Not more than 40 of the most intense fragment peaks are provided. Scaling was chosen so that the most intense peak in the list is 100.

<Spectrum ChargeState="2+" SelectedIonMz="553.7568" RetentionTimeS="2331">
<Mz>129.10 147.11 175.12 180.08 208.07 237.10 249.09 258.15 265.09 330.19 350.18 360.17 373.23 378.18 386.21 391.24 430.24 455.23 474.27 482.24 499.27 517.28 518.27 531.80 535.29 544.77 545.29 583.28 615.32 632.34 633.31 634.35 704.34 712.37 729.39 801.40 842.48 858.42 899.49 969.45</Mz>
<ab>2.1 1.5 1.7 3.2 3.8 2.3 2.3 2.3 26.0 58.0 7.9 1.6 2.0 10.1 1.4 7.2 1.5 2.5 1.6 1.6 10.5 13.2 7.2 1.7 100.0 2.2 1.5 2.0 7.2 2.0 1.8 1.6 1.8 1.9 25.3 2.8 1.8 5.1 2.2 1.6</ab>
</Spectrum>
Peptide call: M[Oxidation]TGWGQTGPR (fairly confident)
Bonds covered: 5 of 9 | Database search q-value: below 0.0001 | Protein match: Alpha-methylacyl-CoA racemase (mcr, O06543) | Protein positions: 111-120 | Taxon: Mycobacterium tuberculosis | Residues the ladder does not order: M1-T2, G5-Q6, T7-P9
Annotated peaks: y1 at 175.12, b2 at 249.09, y4 at 430.24, y6 at 615.32, y7 at 801.40, y8 at 858.42

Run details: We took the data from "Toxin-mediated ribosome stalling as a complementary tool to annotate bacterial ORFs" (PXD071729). organism=Mycobacterium tuberculosis H37Rv. Protein cleavage by trypsin. Instrument for these spectra: Orbitrap Eclipse.